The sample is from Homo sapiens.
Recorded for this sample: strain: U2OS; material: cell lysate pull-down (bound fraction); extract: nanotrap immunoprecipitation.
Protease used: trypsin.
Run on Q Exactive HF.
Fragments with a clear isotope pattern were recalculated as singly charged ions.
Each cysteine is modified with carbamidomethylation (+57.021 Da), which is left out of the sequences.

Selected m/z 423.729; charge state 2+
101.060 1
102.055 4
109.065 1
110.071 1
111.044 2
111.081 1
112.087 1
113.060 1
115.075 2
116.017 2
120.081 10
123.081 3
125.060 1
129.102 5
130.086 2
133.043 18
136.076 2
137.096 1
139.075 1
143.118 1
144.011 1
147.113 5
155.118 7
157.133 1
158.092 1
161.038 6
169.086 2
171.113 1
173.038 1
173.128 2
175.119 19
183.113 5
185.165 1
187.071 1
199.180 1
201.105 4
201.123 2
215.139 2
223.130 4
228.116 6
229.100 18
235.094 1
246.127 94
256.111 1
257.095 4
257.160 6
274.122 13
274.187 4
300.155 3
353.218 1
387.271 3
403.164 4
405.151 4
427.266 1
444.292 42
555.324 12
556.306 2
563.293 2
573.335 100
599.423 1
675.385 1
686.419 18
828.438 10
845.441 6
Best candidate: CLEGLVR (very strong, 99%)
Modifications: only the fixed ones; Chemical formula: C35H63N11O11S; From protein: Phenylalanine--tRNA ligase beta subunit (FARSB, Q9NSD9); Location: 76-82; Peptide ends: one end was not made by the enzyme; Stretches of unproven order: none
Annotation: imm(E) = 102.06; imm(R-NH3) = 112.09; a1+ = 133.04; GL-CO internal = 143.12; y1-NH3+ = 158.09; GL internal = 171.11; y1+ = 175.12; EG internal = 187.07; a2+ = 246.13; b2-H2O+ = 256.11; y2-NH3+ = 257.16; b2+ = 274.12; y2+ = 274.19; LEG internal = 300.16; y3+ = 387.27; b3+ = 403.16; y4-NH3+ = 427.27; y4+ = 444.29; y5-H2O+ = 555.32; y5-NH3+ = 556.31; y5+ = 573.34; y6+ = 686.42